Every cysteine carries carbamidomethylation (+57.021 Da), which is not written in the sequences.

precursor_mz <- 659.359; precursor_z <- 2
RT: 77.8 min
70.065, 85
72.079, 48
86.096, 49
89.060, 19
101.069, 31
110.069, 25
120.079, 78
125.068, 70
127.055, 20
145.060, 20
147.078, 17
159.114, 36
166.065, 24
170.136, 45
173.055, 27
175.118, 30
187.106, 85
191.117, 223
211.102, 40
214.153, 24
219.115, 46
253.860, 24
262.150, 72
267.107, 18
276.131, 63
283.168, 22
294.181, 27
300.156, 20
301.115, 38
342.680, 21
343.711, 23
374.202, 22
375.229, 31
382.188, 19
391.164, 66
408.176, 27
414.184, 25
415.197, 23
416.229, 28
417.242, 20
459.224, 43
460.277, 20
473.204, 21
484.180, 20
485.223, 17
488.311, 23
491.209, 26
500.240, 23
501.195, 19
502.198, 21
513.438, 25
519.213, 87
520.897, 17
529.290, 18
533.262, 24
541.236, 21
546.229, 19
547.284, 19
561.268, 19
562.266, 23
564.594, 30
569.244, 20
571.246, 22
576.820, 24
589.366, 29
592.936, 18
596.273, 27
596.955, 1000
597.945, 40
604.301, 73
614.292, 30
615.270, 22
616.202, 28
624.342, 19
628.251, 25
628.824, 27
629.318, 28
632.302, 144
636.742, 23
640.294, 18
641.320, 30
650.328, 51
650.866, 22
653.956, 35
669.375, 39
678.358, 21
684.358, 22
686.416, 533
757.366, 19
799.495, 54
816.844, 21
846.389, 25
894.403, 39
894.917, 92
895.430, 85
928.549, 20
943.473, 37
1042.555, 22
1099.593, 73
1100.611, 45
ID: AFGDQIPTLLSR
How sure: very high, 99%
Modified residues: none; Formula: C59H96N16O18; Share of listed intensity explained: 39%; Backbone bonds with an ion: 10 of 11; Species: Haloferax mediterranei; Order not fixed by the main ion series: A1-F2
Matched peaks:
  686.416 y6+
  191.117 a2+
  632.302 b6+
  519.213 b5+
  70.065 imm(P)
  120.079 imm(F)
  604.301 a6+
  1099.593 y10+
  262.150 y2+
  391.164 b4+
  276.131 b3+
  799.495 y7+
  86.096 imm(L/I)
  219.115 b2+
  669.375 y6-NH3+
  301.115 int. GDQ
  943.473 b9+
  375.229 y3+
  101.069 imm(Q)
  614.292 b6-H2O+
  175.118 y1+
  589.366 y5+
  488.311 y4+
  343.711 y6++
  615.270 b6-NH3+
  502.198 b5-NH3+

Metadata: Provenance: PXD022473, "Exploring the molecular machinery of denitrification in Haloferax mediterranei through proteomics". Derived from Haloferax mediterranei ATCC 33500. Sample details: strain: R-4 (ATCC 33500); material: membrane fraction (detergent micelles); genotype: wild type; treatment: anaerobic with 50 mM nitrate (denitrifying); time: 6 days anaerobic incubation; medium: 20% salt water with 0.5% yeast extract; extract: Triton X-100 solubilised membrane proteins; method: reversed-phase peptide LC, positive ESI QTOF, Auto MS/MS. Cleavage enzyme: trypsin. MS2 fragmentation method: CID.